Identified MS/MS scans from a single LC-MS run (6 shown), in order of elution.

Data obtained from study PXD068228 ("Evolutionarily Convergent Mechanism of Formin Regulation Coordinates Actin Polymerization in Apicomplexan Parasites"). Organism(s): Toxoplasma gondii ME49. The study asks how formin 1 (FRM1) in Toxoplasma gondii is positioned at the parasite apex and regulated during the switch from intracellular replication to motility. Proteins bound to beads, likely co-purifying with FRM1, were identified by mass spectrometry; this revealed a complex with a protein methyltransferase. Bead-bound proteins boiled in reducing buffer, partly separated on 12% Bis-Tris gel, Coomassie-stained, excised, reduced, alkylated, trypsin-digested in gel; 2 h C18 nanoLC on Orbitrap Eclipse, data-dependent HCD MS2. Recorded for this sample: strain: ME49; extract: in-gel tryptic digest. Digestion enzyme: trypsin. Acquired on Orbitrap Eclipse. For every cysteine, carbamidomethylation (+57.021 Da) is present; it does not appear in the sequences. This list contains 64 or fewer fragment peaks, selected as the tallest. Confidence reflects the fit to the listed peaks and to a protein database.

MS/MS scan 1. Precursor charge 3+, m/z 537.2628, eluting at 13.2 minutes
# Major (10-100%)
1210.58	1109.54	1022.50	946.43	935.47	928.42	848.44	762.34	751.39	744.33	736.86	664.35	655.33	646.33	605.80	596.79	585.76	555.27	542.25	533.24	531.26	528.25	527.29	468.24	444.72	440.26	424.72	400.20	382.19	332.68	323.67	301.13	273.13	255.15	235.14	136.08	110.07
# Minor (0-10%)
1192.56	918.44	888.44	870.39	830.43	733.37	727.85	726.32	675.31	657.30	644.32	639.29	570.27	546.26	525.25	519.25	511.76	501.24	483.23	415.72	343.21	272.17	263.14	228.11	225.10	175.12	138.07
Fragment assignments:
  110.07 Imm-H
  136.08 Imm-Y
  175.12 y1
  225.10 internal SH
  235.14 internal YV-28
  255.15 y2-17
  263.14 internal YV
  272.17 y2
  273.13 a2
  301.13 b2
  323.67 y6-18^2
  332.68 y6^2
  343.21 y3
  382.19 b3-18
  400.20 b3
  415.72 y8-18^2
  424.72 y8^2
  440.26 y4
  468.24 y9^2
  483.23 b4-18
  501.24 b4
  511.76 y10^2
  527.29 y5
  531.26 parent-18^3
  533.24 b10-18^2
  542.25 b10^2
  546.26 y11-18^2
  555.27 y11^2
  570.27 b5-18
  585.76 b11^2
  596.79 y12-18^2
  605.80 y12^2
  646.33 y13-18^2
  655.33 y13^2
  657.30 b6-18
  664.35 y6
  675.31 b6
  727.85 y14-18^2
  733.37 y7-18
  736.86 y14^2
  744.33 b7-18
  751.39 y7
  762.34 b7
  830.43 y8-18
  848.44 y8
  918.44 y9-17
  928.42 b9-18
  935.47 y9
  946.43 b9
  1022.50 y10
  1109.54 y11
  1210.58 y12
Likeliest peptide: HYVTSSSPSHSPAPR - confident, 99%
Chemical formula: C69H104N22O23; Calculated monoisotopic mass: 1608.7645 Da; Matched intensity: 93%; Taxon: Toxoplasma gondii; Order not shown by the fragments: none

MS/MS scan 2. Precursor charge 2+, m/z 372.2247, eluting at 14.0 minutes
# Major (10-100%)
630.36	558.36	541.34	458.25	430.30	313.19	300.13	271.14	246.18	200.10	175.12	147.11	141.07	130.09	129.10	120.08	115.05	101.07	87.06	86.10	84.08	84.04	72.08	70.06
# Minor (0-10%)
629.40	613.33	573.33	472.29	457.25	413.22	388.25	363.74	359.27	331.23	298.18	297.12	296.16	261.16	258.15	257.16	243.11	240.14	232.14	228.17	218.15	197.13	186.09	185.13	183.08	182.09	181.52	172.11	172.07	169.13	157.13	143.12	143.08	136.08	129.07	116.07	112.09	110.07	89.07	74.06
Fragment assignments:
  72.08 Imm-V
  84.04 Imm-Q-17
  84.08 Imm-K-17
  86.10 Imm-L/I
  87.06 a2
  101.07 Imm-Q
  115.05 b2
  129.10 y1-18
  130.09 y1-17
  147.11 y1
  186.09 b3
  228.17 y2-18
  246.18 y2
  271.14 internal AQA
  297.12 b4-17
  313.19 internal QAI
  359.27 y3
  430.30 y4
  541.34 y5-17
  558.36 y5
  629.40 y6
Likeliest peptide: GGAQAIVK - confident, 98%
Chemical formula: C32H58N10O10; Calculated monoisotopic mass: 742.4337 Da; Matched intensity: 57%; Taxon: Toxoplasma gondii; Order not shown by the fragments: none

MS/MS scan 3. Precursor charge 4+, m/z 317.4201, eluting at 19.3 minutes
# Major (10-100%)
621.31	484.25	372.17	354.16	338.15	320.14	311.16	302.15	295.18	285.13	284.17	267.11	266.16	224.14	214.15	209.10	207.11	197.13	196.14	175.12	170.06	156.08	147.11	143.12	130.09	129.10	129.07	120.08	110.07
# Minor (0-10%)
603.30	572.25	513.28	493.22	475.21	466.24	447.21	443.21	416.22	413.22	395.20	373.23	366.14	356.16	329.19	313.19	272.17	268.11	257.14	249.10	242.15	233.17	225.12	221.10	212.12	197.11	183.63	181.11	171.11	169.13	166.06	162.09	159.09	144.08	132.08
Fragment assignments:
  110.07 Imm-H
  120.08 Imm-F
  129.10 y1-18
  130.09 y1-17
  143.12 internal AV-28
  147.11 y1
  162.09 y4^3
  171.11 internal AV
  181.11 internal HA-28
  207.11 y3^2
  209.10 internal HA
  214.15 a2
  224.14 b2-18
  225.12 b2-17
  242.15 b2
  249.10 internal EH-18
  257.14 internal FH-28
  266.16 y2-18
  267.11 internal EH
  284.17 y2
  285.13 internal FH
  295.18 b3-18
  302.15 y5-18^2
  311.16 y5^2
  313.19 b3
  320.14 internal HAE-18
  338.15 internal HAE
  354.16 internal SFH-18
  372.17 internal SFH
  395.20 y3-18
  413.22 y3
  443.21 internal SFHA
  466.24 y4-18
  475.21 internal HAEH
  484.25 y4
  603.30 y5-18
  621.31 y5
Likeliest peptide: QIAVSFHAEHK - confident, 99%
Chemical formula: C57H87N17O16; Calculated monoisotopic mass: 1265.6517 Da; Matched intensity: 70%; Taxon: Toxoplasma gondii; Order not shown by the fragments: Q1-I2, V4-F6

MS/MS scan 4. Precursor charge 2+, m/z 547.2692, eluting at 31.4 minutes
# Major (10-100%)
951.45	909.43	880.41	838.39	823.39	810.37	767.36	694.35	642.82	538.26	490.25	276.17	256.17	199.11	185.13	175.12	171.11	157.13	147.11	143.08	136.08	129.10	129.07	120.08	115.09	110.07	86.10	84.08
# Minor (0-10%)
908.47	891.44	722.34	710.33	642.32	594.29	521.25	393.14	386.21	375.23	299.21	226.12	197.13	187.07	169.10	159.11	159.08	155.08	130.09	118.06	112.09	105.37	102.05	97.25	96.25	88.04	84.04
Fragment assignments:
  84.04 Imm-E-18
  88.04 Imm-D
  102.05 Imm-E
  112.09 Imm-R-17
  115.09 a2
  120.08 Imm-F
  143.08 b2
  175.12 y1
  276.17 y2
  538.26 y4
  694.35 y6
  823.39 y7
  880.41 y8
  951.45 y9
Likeliest peptide: AAAGEGVFDTR - confident, 99%
Chemical formula: C46H72N14O17; Calculated monoisotopic mass: 1092.5200 Da; Matched intensity: 32%; Taxon: Toxoplasma gondii; Order not shown by the fragments: G6-V7, F8-D9

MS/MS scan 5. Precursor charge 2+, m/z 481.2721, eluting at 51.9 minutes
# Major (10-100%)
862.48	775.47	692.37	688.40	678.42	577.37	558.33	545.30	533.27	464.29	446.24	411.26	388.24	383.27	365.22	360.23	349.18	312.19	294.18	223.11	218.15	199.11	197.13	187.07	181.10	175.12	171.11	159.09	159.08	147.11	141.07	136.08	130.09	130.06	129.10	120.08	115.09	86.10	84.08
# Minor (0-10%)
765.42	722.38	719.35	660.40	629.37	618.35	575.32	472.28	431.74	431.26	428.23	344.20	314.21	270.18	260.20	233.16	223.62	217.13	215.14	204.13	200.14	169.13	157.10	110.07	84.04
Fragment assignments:
  84.08 Imm-K-17
  86.10 Imm-L/I
  120.08 Imm-F
  129.10 y1-18
  130.09 y1-17
  147.11 y1
  159.08 a2
  171.11 internal PT-28
  181.10 internal PT-18
  187.07 b2
  197.13 internal TL-18
  199.11 internal PT
  200.14 y2-18
  215.14 internal TL
  218.15 y2
  294.18 internal PTL-18
  312.19 internal PTL
  314.21 internal TLV
  360.23 internal LVF
  365.22 y3
  388.24 y7^2
  411.26 internal PTLV
  431.26 internal LVFA
  464.29 y4
  558.33 internal PTLVF
  577.37 y5
  629.37 internal PTLVFA
  678.42 y6
  775.47 y7
Likeliest peptide: ADPTLVFAK - confident, 99%
Chemical formula: C45H72N10O13; Calculated monoisotopic mass: 960.5280 Da; Matched intensity: 64%; Taxon: Toxoplasma gondii; Order not shown by the fragments: A1-D2

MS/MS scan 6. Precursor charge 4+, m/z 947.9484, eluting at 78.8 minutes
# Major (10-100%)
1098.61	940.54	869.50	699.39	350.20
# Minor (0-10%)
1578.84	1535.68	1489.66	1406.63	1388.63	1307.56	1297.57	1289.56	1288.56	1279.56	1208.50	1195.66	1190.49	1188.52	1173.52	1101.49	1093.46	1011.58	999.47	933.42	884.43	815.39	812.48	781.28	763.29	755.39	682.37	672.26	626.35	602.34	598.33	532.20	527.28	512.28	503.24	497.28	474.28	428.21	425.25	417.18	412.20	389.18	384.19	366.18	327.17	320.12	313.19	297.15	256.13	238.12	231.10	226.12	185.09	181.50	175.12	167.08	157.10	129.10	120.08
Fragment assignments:
  120.08 Imm-F
  157.10 internal PS-28
  167.08 internal PS-18
  175.12 y1
  185.09 internal PS
  226.12 internal PQ
  231.10 b2
  238.12 internal APS-18
  256.13 internal APS
  297.15 internal PAGA
  313.19 internal PSK
  320.12 internal GFD
  327.17 internal PSAA
  350.20 y5^2
  384.19 internal PAGAS
  412.20 internal PQW
  417.18 b4-18
  428.21 internal PSKD
  474.28 y3
  497.28 internal PSAAGI
  527.28 internal PSKDV
  532.20 b5-18
  598.33 y11^2
  602.34 y4
  626.35 internal PSKDVV
  682.37 y5-17
  699.39 y5
  781.28 b7
  812.48 y6
  869.50 y7
  940.54 y8
  1011.58 y9
  1093.46 b10
  1098.61 y10
  1190.49 b11-18
  1195.66 y11
  1208.50 b11
  1279.56 a12
  1288.56 b25-18^2
  1289.56 b12-18
  1297.57 b25^2
  1307.56 b12
  1388.63 b13-18
  1406.63 b13
  1535.68 b14
  1578.84 y16
Likeliest peptide: ETGFDCAPSKDVVEEDSSEKPAGASPSAAGIPQWLR - confident, 99%
Chemical formula: C162H250N44O59S; Calculated monoisotopic mass: 3787.7635 Da; Matched intensity: 87%; Taxon: Toxoplasma gondii; Order not shown by the fragments: E1-T2, G3-A7, P8-K10, E15-K20, P21-S25, W34-L35